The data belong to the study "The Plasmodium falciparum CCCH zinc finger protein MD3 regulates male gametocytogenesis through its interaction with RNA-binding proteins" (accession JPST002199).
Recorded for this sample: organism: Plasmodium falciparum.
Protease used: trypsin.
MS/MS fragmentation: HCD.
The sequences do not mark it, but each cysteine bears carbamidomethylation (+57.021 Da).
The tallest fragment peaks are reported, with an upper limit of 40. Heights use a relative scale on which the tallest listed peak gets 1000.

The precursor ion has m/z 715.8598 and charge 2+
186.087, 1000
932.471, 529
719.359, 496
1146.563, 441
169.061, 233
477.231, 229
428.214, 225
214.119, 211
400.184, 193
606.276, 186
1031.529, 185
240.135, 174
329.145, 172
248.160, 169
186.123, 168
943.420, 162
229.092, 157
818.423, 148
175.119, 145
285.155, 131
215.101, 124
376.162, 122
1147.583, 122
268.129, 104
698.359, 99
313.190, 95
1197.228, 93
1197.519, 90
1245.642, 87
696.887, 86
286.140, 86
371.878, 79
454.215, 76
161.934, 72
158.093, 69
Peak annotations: 248.160 [y2 +TK]; 477.231 [y4 +ND]; 606.276 [y5 +E]; 719.359 [y6 +L]; 818.423 [y7 +V]; 932.471 [y8 +N]; 1031.529 [y9 +V]; 1146.563 [y10 +D]; 1245.642 [y11 +V]; 186.087 [b2 +AN]; 285.155 [b3 +V]; 400.184 [b4 +D]; 169.061 [b2-NH3]; 268.129 [b3-NH3]; 158.093 [a2]; 186.123 [internal NV-CO]; 214.119 [internal NV]; 215.101 [internal VD]; 313.190 [internal VNV]; 329.145 [internal NVD]; 428.214 [internal NVDV]
Peptide call: ANVDVNVLENDTK
Confidence: 0.99
Mods: none
Theoretical neutral mass: 1429.7049 Da
Explained intensity: 77%
Bond coverage: 9 of 12
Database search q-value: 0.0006
Neutral mass: 1429.705 Da
Order taken from the database: A1-N2, N10-D11, T12-K13